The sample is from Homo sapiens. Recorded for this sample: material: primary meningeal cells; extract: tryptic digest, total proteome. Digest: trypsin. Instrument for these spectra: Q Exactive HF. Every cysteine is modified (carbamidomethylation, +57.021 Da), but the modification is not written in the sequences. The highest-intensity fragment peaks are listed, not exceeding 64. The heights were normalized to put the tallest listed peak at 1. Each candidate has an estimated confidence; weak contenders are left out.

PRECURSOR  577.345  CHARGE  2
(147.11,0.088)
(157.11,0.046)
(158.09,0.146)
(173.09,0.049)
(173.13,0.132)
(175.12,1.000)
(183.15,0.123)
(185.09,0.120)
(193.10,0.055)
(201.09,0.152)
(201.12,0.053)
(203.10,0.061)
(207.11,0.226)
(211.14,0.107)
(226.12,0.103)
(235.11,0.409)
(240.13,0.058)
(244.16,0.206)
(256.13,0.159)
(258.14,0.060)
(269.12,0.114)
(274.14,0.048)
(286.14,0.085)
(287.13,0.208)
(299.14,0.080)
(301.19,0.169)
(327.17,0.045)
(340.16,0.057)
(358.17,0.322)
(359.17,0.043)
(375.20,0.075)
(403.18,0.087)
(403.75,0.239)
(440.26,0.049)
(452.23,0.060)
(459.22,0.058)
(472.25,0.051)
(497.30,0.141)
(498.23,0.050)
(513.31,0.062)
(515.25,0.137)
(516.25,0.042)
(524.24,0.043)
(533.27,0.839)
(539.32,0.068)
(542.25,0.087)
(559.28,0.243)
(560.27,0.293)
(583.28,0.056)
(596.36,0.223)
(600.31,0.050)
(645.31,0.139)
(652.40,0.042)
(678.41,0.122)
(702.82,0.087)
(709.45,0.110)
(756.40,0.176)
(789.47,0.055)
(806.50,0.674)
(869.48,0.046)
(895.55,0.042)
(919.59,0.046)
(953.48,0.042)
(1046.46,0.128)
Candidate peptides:
- YALPLVGHRK (prob. 0.99)
Calculated mass: 1152.6768 Da | Matched intensity: 24% | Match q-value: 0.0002 | Organism: Homo sapiens | Neutral mass: 1152.675 Da
Marked peaks:
147.11 → y1
207.11 → a2
235.11 → b2
403.75 → y7^2+
497.30 → y4
596.36 → y5
709.45 → y6
789.47 → y7-NH3
806.50 → y7
919.59 → y8